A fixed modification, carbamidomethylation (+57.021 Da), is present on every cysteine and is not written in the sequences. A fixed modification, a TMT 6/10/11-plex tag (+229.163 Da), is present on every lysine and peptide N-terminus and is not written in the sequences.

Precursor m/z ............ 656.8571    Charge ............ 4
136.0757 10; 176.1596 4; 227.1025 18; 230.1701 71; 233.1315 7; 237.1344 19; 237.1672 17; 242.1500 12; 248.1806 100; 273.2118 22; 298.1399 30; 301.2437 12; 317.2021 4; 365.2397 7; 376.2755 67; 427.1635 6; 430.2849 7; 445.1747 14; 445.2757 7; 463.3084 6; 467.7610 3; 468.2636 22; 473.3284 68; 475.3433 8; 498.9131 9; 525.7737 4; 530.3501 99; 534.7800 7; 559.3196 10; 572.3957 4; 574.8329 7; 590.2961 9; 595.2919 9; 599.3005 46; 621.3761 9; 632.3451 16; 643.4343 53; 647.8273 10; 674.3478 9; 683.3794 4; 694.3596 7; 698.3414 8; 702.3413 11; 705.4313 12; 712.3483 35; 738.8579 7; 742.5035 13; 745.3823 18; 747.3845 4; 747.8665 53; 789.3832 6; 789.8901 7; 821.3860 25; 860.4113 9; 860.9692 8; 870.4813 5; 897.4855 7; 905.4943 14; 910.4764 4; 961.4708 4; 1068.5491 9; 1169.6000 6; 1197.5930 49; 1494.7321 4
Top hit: VHVSEEGTEPEAM(ox)LQVLGPK
Confidence: 0.99
Modifications: oxidation on M13; Molecular formula: C109[13C]8H192N26[15N]2O37S; Monoisotopic mass: 2623.3933 Da; Error: +2.3 ppm; Bond coverage: 12 of 19; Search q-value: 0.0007; Protein match: Gelsolin (GSN, P06396); Protein's organism: Homo sapiens; Measured neutral mass: 2623.399 Da; Residues whose order the peaks leave open: V1-E6, G7-T8, L14-Q15
Labelled peaks: internal EP (227.1025) | whole tag (230.1701) | internal HV (237.1344) | y2++ (237.1672) | internal LQ (242.1500) | internal PEA (298.1399) | a1 (301.2437) | y1 (376.2755) | internal PEAM(ox) (445.1747) | y2 (473.3284) | b8-H2O++ (525.7737) | y3 (530.3501) | b8++ (534.7800) | b9-H2O++ (590.2961) | b9++ (599.3005) | y4 (643.4343) | b10++ (647.8273) | b11++ (712.3483) | b12-H2O++ (738.8579) | y5 (742.5035) | b12++ (747.8665) | b13++ (821.3860) | b6 (910.4764) | b8 (1068.5491) | a9 (1169.6000) | b9 (1197.5930) | b12 (1494.7321)

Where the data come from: Species sampled: Homo sapiens. Proteins were proteolysed with trypsin. The fragmentation method was HCD, and the measurements were made on Q Exactive.